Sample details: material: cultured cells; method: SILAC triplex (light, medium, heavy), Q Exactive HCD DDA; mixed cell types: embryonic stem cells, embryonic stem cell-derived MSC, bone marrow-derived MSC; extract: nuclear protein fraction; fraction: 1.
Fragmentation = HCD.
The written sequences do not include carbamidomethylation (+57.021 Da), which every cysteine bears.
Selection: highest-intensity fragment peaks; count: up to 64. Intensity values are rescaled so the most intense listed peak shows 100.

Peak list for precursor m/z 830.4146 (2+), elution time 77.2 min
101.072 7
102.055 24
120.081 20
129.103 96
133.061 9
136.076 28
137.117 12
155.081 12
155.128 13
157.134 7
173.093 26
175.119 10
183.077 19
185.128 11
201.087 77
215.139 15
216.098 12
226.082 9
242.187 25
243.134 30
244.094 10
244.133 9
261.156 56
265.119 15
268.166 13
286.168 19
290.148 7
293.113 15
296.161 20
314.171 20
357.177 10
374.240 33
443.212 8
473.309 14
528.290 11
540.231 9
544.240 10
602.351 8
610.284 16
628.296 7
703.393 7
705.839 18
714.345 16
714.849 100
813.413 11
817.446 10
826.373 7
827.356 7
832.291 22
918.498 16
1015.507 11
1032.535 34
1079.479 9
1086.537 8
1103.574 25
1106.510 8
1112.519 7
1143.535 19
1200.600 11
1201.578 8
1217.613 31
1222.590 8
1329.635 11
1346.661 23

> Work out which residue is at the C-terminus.
Asparagine, N.

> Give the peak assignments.
102.055 (a1), 133.061 (y1), 157.134 (int. AL-CO), 173.093 (a2), 183.077 (b2-H2O), 185.128 (int. AL), 201.087 (b2), 215.139 (int. LE-CO), 216.098 (int. NT), 226.082 (int. EN-H2O), 242.187 (int. LK), 243.134 (int. LE), 244.094 (int. EN), 244.133 (y2-NH3), 261.156 (y2), 296.161 (b3-H2O), 314.171 (b3), 357.177 (int. LEN), 374.240 (y3), 443.212 (b4), 473.309 (y4), 540.231 (b5-NH3), 602.351 (y5), 610.284 (b6-H2O), 628.296 (b6), 703.393 (y6), 817.446 (y7), 918.498 (y8), 1015.507 (y9-NH3), 1032.535 (y9), 1086.537 (y10-NH3), 1103.574 (y10), 1200.600 (y11-NH3), 1217.613 (y11), 1329.635 (y12-NH3), 1346.661 (y12)

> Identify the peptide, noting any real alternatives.
EALENANTNTEVLKN
Confidence: secure, 99%